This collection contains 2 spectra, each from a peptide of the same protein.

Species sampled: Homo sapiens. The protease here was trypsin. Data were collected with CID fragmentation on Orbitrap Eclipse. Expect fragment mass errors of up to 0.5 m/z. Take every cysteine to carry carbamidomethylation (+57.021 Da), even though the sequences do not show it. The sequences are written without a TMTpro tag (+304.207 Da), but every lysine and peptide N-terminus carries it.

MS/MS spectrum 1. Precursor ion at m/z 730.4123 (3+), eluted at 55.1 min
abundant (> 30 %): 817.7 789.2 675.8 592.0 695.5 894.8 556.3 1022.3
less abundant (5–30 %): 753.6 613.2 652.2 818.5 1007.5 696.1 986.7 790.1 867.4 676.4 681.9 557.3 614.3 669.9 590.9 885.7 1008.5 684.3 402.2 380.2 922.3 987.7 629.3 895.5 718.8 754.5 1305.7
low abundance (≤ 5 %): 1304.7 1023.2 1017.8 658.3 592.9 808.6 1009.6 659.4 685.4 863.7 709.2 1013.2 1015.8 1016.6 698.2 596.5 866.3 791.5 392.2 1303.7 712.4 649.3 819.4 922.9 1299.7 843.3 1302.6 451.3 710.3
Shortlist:
* KVQFAPPEAGPGPSAQ (99%)
Marked peaks: {"402.2": "y4", "556.3": "y6", "557.3": "y6 iso1", "592.0": "b5^2", "613.2": "y7", "614.3": "y7 iso1", "684.3": "y8", "685.4": "y8 iso1", "753.6": "b8^2", "789.2": "b9^2", "817.7": "b10^2", "894.8": "b12^2", "986.7": "b14^2", "1007.5": "y11", "1008.5": "y11 iso1", "1022.3": "b15^2"}

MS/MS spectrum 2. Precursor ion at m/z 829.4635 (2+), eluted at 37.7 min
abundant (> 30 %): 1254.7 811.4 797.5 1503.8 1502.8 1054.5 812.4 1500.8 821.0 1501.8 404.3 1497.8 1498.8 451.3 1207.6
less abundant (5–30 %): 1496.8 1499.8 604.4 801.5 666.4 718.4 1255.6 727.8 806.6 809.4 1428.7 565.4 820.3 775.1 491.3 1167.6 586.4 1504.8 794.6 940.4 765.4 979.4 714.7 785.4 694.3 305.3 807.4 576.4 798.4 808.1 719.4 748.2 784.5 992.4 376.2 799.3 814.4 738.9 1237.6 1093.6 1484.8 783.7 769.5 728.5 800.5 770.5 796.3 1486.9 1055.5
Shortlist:
* VSINNCTNK (99%)
Marked peaks: {"376.2": "a1", "404.3": "b1", "451.3": "y1", "491.3": "b2", "565.4": "y2", "576.4": "a3", "586.4": "b3-18", "604.4": "b3", "666.4": "y3", "718.4": "b4", "719.4": "b4 iso1", "809.4": "y4-17", "814.4": "b5-18", "940.4": "y5", "992.4": "b6", "1054.5": "y6", "1055.5": "y6 iso1", "1093.6": "b7", "1167.6": "y7", "1207.6": "b8", "1254.7": "y8", "1255.6": "y8 iso1"}

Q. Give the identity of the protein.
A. Arrestin-C (ARR3, P36575).

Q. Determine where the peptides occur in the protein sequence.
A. KVQFAPPEAGPGPSAQ (167-182), VSINNCTNK (215-223).

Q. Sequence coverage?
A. covered=25; length=388 residues; coverage=6%